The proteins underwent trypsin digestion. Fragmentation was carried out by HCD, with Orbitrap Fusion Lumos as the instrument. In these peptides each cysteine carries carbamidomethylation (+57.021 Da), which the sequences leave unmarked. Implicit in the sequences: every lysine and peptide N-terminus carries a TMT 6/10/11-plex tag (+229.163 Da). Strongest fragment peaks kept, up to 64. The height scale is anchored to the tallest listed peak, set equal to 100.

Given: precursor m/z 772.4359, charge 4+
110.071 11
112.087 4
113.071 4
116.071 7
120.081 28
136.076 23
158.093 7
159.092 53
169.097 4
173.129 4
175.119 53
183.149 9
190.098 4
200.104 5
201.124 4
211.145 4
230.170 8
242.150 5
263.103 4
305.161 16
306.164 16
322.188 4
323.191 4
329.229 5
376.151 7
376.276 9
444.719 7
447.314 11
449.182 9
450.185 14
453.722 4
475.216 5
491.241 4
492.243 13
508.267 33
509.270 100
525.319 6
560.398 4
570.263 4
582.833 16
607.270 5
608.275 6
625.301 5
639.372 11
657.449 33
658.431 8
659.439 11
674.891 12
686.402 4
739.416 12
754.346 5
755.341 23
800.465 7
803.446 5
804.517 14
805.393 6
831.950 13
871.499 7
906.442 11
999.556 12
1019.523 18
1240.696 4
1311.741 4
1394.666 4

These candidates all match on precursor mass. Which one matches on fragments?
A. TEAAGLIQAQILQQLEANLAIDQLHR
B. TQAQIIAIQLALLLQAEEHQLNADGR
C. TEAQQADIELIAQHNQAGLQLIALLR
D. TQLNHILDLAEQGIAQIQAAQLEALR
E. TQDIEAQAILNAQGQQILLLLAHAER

Option D, TQLNHILDLAEQGIAQIQAAQLEALR. Per candidate, the matched b and y ions number 1 for A, 1 for B, 1 for C, 14 for D and 1 for E.

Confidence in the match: 99%
Matched peaks:
175.119 y1
800.465 y7
871.499 y8
999.556 y9
1240.696 y11
1311.741 y12
686.402 b4
525.319 b7^2+
582.833 b8^2+
639.372 b9^2+
674.891 b10^2+
739.416 b11^2+
803.446 b12^2+
831.950 b13^2+
158.093 y1-NH3
242.150 int. GIA
110.071 immonium H
112.087 immonium R-NH3
230.170 cleaved tag